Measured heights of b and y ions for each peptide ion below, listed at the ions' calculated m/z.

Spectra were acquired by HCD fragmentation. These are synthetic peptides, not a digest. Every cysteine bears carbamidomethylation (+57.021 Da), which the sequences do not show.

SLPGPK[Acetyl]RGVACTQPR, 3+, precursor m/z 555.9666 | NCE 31
[
m_z 201.123 I 0.06 assignment b2,
m_z 656.351 I 0.15 assignment y11++,
m_z 684.862 I 0.31 assignment y12++,
m_z 732.346 I 0.02 assignment y6,
m_z 733.388 I 1.00 assignment y13++
]

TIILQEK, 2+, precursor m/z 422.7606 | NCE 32
[
m_z 147.113 I 0.25 assignment y1,
m_z 215.139 I 0.50 assignment b2,
m_z 259.153 I 0.02 assignment y4++,
m_z 276.155 I 0.24 assignment y2,
m_z 328.223 I 0.02 assignment b3,
m_z 404.214 I 0.23 assignment y3,
m_z 517.298 I 0.46 assignment y4,
m_z 630.382 I 1.00 assignment y5,
m_z 743.466 I 0.03 assignment y6
]

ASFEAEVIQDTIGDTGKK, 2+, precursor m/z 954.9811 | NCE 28
[
m_z 147.113 I 0.08 assignment y1,
m_z 275.208 I 0.03 assignment y2,
m_z 306.145 I 0.05 assignment b3,
m_z 332.229 I 0.10 assignment y3,
m_z 433.277 I 0.39 assignment y4,
m_z 435.187 I 0.27 assignment b4,
m_z 506.225 I 0.21 assignment b5,
m_z 548.304 I 0.06 assignment y5,
m_z 588.317 I 0.03 assignment y11++,
m_z 605.325 I 0.37 assignment y6,
m_z 635.267 I 0.45 assignment b6,
m_z 637.851 I 0.03 assignment y12++,
m_z 702.372 I 0.07 assignment y13++,
m_z 718.409 I 0.12 assignment y7,
m_z 734.336 I 0.47 assignment b7,
m_z 737.891 I 0.20 assignment y14++,
m_z 802.412 I 0.13 assignment y15++,
m_z 819.457 I 0.34 assignment y8,
m_z 847.420 I 0.20 assignment b8,
m_z 875.947 I 0.22 assignment y16++,
m_z 919.463 I 0.06 assignment y17++,
m_z 934.484 I 0.45 assignment y9,
m_z 975.478 I 0.06 assignment b9,
m_z 1062.543 I 0.66 assignment y10,
m_z 1090.505 I 0.06 assignment b10,
m_z 1175.627 I 1.00 assignment y11,
m_z 1191.553 I 0.03 assignment b11,
m_z 1274.695 I 0.47 assignment y12,
m_z 1403.738 I 0.25 assignment y13,
m_z 1474.775 I 0.15 assignment y14,
m_z 1476.685 I 0.01 assignment b14,
m_z 1603.817 I 0.01 assignment y15
]

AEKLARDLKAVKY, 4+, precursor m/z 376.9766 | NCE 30
[
m_z 182.081 I 0.52 assignment y1,
m_z 201.087 I 0.34 assignment b2,
m_z 240.644 I 0.08 assignment y4++,
m_z 304.692 I 0.18 assignment y5++,
m_z 310.176 I 0.79 assignment y2,
m_z 329.182 I 0.02 assignment b3,
m_z 361.234 I 0.45 assignment y6++,
m_z 366.221 I 0.05 assignment b10+++,
m_z 392.719 I 1.00 assignment b7++,
m_z 409.245 I 0.26 assignment y3,
m_z 435.606 I 0.15 assignment y11+++,
m_z 441.942 I 0.04 assignment b12+++,
m_z 442.266 I 0.13 assignment b4,
m_z 478.621 I 0.04 assignment y12+++,
m_z 480.282 I 0.50 assignment y4,
m_z 513.303 I 0.21 assignment b5,
m_z 532.317 I 0.15 assignment y9++,
m_z 548.827 I 0.11 assignment b10++,
m_z 588.859 I 0.25 assignment y10++,
m_z 608.377 I 0.24 assignment y5,
m_z 784.431 I 0.08 assignment b7,
m_z 897.515 I 0.04 assignment b8
]

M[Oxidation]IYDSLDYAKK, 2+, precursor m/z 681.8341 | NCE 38
[
m_z 147.113 I 0.48 assignment y1,
m_z 261.127 I 1.00 assignment b2,
m_z 275.208 I 1.00 assignment y2,
m_z 346.245 I 0.74 assignment y3,
m_z 412.729 I 0.02 assignment y7++,
m_z 424.190 I 0.37 assignment b3,
m_z 509.308 I 0.90 assignment y4,
m_z 539.217 I 0.04 assignment b4,
m_z 551.774 I 0.03 assignment y9++,
m_z 624.335 I 0.35 assignment y5,
m_z 737.419 I 0.14 assignment y6,
m_z 824.451 I 0.48 assignment y7,
m_z 854.360 I 0.02 assignment b7,
m_z 939.478 I 0.46 assignment y8,
m_z 1102.542 I 0.78 assignment y9,
m_z 1215.626 I 0.07 assignment y10
]

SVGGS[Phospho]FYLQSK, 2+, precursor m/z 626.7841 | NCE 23
[
m_z 147.113 I 0.05 assignment y1,
m_z 187.108 I 0.51 assignment b2,
m_z 234.145 I 0.19 assignment y2,
m_z 244.129 I 0.06 assignment b3,
m_z 301.151 I 0.02 assignment b4,
m_z 362.203 I 0.14 assignment y3,
m_z 475.287 I 0.14 assignment y4,
m_z 476.712 I 0.02 assignment y7++,
m_z 533.734 I 0.40 assignment y9++,
m_z 583.268 I 0.08 assignment y10++,
m_z 638.351 I 0.11 assignment y5,
m_z 785.419 I 0.06 assignment y6,
m_z 952.418 I 0.08 assignment y7,
m_z 1009.439 I 0.07 assignment y8,
m_z 1019.423 I 0.02 assignment b9,
m_z 1066.460 I 1.00 assignment y9
]